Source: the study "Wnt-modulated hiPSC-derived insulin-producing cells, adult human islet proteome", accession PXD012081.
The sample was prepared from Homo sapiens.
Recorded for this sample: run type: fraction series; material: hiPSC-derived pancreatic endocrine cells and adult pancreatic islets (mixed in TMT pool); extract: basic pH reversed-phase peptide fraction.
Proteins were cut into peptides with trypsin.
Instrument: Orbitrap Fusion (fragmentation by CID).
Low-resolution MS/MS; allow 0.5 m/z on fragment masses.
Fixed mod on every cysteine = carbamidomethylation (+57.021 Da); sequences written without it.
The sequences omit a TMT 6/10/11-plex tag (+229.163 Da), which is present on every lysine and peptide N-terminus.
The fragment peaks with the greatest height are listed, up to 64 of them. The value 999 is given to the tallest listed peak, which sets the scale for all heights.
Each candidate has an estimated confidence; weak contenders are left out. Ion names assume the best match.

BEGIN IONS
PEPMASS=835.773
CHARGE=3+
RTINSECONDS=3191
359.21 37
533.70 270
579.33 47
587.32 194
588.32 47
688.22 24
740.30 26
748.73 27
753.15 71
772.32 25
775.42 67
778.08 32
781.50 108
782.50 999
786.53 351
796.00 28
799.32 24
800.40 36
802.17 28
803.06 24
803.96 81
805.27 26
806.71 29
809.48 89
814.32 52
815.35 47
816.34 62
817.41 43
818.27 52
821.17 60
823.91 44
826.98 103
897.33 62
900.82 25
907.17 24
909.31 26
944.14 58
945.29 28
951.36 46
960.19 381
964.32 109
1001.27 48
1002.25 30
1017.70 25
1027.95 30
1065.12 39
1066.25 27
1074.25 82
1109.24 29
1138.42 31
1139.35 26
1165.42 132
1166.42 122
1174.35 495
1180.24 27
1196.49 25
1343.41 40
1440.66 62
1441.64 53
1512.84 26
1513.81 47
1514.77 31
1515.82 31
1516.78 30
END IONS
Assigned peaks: [(960.19, "y14++"), (533.70, "y6++"), (587.32, "b3"), (964.32, "b13++"), (781.50, "y11++"), (1074.25, "y16++"), (1440.66, "b11"), (816.34, "b5"), (1441.64, "b11 13C"), (588.32, "b3 13C"), (579.33, "y4"), (359.21, "b1"), (1027.95, "b14++"), (909.31, "y13++"), (1017.70, "y15++"), (799.32, "b5-NH3"), (688.22, "b4")]
Sequence: ELDTQQGPQVDKEQFER 0.99
PTMs: only the fixed ones
Molecular formula: C102[13C]8H175N27[15N]2O37
Theoretical neutral mass: 2504.2913 Da
Matched intensity: 29%
Source protein: Aldehyde dehydrogenase X, mitochondrial (ALDH1B1, P30837)
Position in protein: 353-369
Organism: Homo sapiens
Residues the ladder does not order: G7-D11, K12-E13, F15-R17